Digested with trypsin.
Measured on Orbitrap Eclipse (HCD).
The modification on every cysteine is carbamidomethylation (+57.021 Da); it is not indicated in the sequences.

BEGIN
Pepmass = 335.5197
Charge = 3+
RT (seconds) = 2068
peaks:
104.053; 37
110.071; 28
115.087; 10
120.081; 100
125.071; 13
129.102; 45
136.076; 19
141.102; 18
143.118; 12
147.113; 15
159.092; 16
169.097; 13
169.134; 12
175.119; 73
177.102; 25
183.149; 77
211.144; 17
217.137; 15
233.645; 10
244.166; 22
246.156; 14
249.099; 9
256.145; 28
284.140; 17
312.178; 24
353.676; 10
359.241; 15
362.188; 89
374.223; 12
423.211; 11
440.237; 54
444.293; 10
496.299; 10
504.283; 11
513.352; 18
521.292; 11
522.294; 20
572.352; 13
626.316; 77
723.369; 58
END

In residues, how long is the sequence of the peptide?
8 residues.

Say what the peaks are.
110.071: immonium H
141.102: a2
159.092: immonium W
169.097: b2
175.119: y1
183.149: int(PL-CO)
211.144: int(PL)
256.145: int(PW-CO)
284.140: int(PW)
312.178: y2
353.676: y5-NH3(2+)
362.188: y5(2+)
423.211: y3-NH3
440.237: y3
626.316: y4
723.369: y5

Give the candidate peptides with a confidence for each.
APLPWQHR
Confidence: high